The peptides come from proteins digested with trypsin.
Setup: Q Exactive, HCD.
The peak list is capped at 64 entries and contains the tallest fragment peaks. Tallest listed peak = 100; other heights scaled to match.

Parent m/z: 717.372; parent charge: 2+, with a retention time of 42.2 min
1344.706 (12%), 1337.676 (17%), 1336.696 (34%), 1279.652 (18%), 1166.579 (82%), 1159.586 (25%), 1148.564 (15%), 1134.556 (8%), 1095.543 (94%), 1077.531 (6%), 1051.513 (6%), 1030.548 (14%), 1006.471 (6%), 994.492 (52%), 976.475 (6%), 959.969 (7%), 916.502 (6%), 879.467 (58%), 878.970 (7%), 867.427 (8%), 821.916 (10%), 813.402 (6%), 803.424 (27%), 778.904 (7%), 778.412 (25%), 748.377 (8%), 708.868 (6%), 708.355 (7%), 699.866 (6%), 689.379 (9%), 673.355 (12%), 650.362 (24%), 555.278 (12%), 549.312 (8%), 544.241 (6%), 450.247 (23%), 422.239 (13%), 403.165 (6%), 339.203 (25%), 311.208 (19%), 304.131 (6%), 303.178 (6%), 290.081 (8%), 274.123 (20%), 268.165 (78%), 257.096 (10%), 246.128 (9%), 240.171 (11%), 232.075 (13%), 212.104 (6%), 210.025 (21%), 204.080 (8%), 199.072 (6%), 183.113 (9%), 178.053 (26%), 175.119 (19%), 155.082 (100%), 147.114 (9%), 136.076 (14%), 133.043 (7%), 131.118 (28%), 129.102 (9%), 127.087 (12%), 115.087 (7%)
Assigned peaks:
  127.09 a2
  155.08 b2
  175.12 y1
  240.17 a3
  268.17 b3
  303.18 y2
  311.21 a4
  339.20 b4
  422.24 b5-H2O
  450.25 y3
  549.31 y4
  555.28 b6
  650.36 y5
  708.87 parent-NH3++
  778.41 y6
  867.43 b9-H2O
  879.47 y7
  976.48 y8-H2O
  994.49 y8
  1077.53 y9-H2O
  1095.54 y9
  1148.56 y10-H2O
  1166.58 y10
  1279.65 y11
  1336.70 y12
Suggested sequence: PGLATDTQTVFQR (near certain)
Modifications: none
Elemental formula: C62H100N18O21
Monoisotopic mass: 1432.7310 Da
Share of listed intensity explained: 64%
Bond coverage: 12 of 12
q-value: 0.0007
Precursor neutral mass: 1432.729 Da
Cleavage: one end was not made by the enzyme
Order not shown by the fragments: none